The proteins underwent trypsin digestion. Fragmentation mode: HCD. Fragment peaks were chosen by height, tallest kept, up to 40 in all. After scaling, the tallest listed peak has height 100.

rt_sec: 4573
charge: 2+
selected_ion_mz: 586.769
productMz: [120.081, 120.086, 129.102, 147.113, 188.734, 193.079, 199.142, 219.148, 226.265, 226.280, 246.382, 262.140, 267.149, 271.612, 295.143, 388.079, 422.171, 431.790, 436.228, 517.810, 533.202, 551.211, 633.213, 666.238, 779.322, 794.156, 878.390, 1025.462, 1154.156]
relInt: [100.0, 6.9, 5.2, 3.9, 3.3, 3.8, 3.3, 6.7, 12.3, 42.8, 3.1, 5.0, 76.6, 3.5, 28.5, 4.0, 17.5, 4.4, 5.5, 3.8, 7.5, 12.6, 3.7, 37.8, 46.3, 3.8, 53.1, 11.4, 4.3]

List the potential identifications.
FFVLDEC[+57.0215]DK (confident)

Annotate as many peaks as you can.
mz,ion
120.081,immonium F
129.102,y1-H2O
147.113,y1
262.140,y2
267.149,a2
295.143,b2
422.171,y3
533.202,y4-H2O
551.211,y4
666.238,y5
779.322,y6
878.390,y7
1025.462,y8

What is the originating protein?
RNA helicase (CHLRE_17g719000v5, A8JIJ1, Chlamydomonas reinhardtii), residues 187 to 195.

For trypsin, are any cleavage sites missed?
It has none.

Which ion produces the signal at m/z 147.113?
At m/z 147.113 the ion is y1, which denotes the last residue (K), charge 1+.